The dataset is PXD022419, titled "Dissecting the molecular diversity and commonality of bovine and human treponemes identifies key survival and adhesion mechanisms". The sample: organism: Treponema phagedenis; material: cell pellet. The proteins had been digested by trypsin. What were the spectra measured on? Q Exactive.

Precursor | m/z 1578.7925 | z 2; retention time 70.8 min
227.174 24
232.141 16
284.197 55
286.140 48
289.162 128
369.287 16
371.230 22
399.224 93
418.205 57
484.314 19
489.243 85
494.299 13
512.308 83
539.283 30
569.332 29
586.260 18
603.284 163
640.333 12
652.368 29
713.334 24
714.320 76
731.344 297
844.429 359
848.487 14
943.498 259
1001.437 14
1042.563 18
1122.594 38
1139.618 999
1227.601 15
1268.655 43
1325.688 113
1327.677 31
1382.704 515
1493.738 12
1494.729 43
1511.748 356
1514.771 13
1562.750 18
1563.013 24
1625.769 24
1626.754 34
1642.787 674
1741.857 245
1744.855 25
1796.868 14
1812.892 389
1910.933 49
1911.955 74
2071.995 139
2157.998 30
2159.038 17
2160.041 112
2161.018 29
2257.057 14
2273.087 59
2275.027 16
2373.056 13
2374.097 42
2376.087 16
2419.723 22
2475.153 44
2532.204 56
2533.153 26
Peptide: IIGIDLGTTNSC[+57.0215]VAVMEGGEPVVIQNAEGGR
Conf.: secure, 99%
Modified residues: carbamidomethylation on C12 | Intensity explained: 89% | Protein match: Chaperone protein DnaK (dnaK, A0A0B7GVT9) | Position in protein: 4-34 | Observed mass: 3155.570 Da | Residues whose order the peaks leave open: I4-D5, T9-N10, G30-R31
Labelled peaks:
1139.618 y(11)
1642.787 y(16)
1382.704 y(14)
1812.892 y(18)
844.429 y(8)
1511.748 y(15)
731.344 y(7)
943.498 y(9)
1741.857 y(17)
603.284 y(6)
2071.995 y(20)
289.162 y(3)
1325.688 y(13)
399.224 internal IGID
489.243 y(5)
512.308 b(5)
714.320 y(7)-NH3
1911.955 y(19)
418.205 y(4)
2532.204 y(25)
284.197 b(3)
286.140 internal GID
2475.153 y(24)
1268.655 y(12)
1494.729 y(15)-NH3
2374.097 y(23)
1122.594 y(11)-NH3
227.174 b(2)
713.334 y(7)-H2O
1625.769 y(16)-NH3
484.314 a(5)
1042.563 y(10)
586.260 y(6)-NH3
2159.038 y(21)
232.141 y(2)
1227.601 b(12)-H2O
494.299 b(5)-H2O
1493.738 y(15)-H2O